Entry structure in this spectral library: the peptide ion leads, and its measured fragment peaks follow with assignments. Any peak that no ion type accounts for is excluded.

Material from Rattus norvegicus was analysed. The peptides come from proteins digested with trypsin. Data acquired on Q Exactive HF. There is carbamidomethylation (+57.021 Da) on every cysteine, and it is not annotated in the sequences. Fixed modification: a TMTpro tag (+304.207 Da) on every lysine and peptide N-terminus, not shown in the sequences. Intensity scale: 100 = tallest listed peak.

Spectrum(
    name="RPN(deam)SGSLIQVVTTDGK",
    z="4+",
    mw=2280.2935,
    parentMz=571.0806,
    mz_array=[175.11, 183.11, 185.09, 201.12, 203.10, 217.08, 305.21, 451.32, 508.34, 605.36, 623.37, 673.40, 706.41, 724.42, 807.45, 825.46, 904.48, 924.53, 989.57, 999.55, 1017.56, 1102.65, 1112.63, 1130.65, 1230.71, 1258.71, 1329.78, 1340.75, 1357.78, 1456.84, 1539.88],
    intensity_array=[2, 2, 3, 2, 2, 2, 4, 9, 24, 2, 20, 38, 2, 12, 2, 16, 5, 2, 9, 2, 43, 9, 2, 51, 12, 100, 5, 1, 26, 3, 2],
    ion=["internal-TT-CO", "internal-SL-H2O", "internal-TT-H2O", "internal-SL", "internal-TT", "internal-TD", "tag ion", "y1", "y2", "y3-H2O", "y3", "b3", "y4-H2O", "y4", "y5-H2O", "y5", "b6", "y6", "a7", "b7-H2O", "b7", "a8", "b8-H2O", "b8", "a9", "b9", "a10", "b10-NH3", "b10", "b11", "b12-H2O"]
)
Conf.: 98%